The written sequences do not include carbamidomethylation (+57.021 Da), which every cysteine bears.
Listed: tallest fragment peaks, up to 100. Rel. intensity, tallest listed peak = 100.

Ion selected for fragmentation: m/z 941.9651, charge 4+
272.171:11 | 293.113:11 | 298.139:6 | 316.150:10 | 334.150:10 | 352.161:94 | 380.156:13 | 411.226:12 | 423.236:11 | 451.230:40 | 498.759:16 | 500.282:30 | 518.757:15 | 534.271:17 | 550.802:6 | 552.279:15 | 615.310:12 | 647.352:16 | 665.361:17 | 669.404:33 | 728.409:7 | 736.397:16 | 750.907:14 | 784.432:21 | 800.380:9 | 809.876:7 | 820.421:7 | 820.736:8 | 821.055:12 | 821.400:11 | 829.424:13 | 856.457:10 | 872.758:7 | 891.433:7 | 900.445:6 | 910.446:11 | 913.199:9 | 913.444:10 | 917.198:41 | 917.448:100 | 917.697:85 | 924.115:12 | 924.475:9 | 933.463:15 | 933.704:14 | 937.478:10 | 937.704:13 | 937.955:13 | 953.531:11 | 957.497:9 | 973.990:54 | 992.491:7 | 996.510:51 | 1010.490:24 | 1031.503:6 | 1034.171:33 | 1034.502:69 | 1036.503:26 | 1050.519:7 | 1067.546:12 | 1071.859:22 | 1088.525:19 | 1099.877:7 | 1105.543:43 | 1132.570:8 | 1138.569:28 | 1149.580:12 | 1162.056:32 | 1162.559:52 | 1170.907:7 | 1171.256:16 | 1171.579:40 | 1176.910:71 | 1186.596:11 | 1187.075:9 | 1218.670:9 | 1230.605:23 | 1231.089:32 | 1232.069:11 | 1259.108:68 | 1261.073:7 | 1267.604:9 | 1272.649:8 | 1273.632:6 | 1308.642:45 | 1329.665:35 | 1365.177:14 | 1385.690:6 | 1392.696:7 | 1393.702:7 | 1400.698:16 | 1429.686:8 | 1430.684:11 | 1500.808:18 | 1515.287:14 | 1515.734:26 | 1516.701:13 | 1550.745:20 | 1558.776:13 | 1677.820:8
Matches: no peptide assigned
Precursor neutral mass: 3763.831 Da

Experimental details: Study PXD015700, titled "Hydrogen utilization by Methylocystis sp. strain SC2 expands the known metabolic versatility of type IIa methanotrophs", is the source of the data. The sample comes from Methylocystis hydrogenophila. Sample conditions: strain: SC2; material: cells. The digestion used trypsin. The spectra were recorded on Q Exactive.